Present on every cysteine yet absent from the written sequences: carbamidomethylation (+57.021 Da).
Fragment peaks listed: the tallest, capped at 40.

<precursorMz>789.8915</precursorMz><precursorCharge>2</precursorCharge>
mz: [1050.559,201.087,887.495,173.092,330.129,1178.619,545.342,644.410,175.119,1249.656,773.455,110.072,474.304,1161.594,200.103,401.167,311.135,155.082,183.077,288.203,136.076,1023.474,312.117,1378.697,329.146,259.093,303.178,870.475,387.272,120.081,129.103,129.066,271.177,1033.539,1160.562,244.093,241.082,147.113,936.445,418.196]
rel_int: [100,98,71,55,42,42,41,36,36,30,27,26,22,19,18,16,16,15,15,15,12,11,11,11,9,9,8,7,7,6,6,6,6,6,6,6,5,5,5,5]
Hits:
1. AEEAQYNEVASVLR, 0.99
Modified residues: none; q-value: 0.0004; Measured neutral mass: 1577.768 Da
Assigned peaks:
ion	m/z
imm Y	136.076
a2	173.092
y1	175.119
b2-H2O	183.077
int AQ	200.103
b2	201.087
int EE-H2O	241.082
int NE	244.093
int EE	259.093
y2-NH3	271.177
y2	288.203
int EAQ-H2O	311.135
b3-H2O	312.117
int EAQ	329.146
b3	330.129
y3	387.272
b4	401.167
y4	474.304
y5	545.342
y6	644.410
y7	773.455
y8-NH3	870.475
y8	887.495
y9-NH3	1033.539
y9	1050.559
y10-NH3	1161.594
y10	1178.619
y11	1249.656
y12	1378.697

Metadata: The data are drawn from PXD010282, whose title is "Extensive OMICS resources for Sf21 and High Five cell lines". The study's record names Spodoptera frugiperda and Trichoplusia ni. The protein sample was treated with trypsin for digestion. These are deconvoluted peaks, so an ion of higher charge, the precursor included, can appear at its 1+ m/z.